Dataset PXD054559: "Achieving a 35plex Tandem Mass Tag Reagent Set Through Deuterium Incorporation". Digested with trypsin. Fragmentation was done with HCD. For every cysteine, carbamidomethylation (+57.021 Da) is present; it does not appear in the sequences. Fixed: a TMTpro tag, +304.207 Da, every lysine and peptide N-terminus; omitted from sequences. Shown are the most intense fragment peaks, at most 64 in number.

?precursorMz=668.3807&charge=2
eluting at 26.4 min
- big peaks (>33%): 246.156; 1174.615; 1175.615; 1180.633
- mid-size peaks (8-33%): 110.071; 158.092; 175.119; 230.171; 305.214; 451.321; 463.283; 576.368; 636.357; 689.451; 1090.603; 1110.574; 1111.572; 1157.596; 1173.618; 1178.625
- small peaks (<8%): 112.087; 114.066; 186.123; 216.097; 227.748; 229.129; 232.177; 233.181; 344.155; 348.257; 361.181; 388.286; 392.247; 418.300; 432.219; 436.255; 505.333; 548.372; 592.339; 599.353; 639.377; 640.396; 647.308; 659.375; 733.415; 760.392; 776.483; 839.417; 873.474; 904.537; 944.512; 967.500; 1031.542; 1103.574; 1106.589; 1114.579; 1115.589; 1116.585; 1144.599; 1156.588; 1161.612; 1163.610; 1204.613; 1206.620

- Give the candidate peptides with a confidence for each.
  SAILSQADAR (firm)

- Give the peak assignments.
  112.087: immonium R-NH3; 158.092: y1-NH3; 175.119: y1; 216.097: int. SQ; 229.129: y2-NH3; 246.156: y2; 305.214: intact tag; 344.155: y3-NH3; 361.181: y3; 392.247: b1; 432.219: y4; 463.283: b2; 548.372: a3; 576.368: b3; 647.308: y6; 659.375: parent-H2O++; 689.451: b4; 760.392: y7; 776.483: b5; 873.474: y8; 904.537: b6; 944.512: y9; 1090.603: b8; 1144.599: b9-NH3

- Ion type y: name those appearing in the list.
  y1, y2, y3, y4, y6, y7, y8 and y9.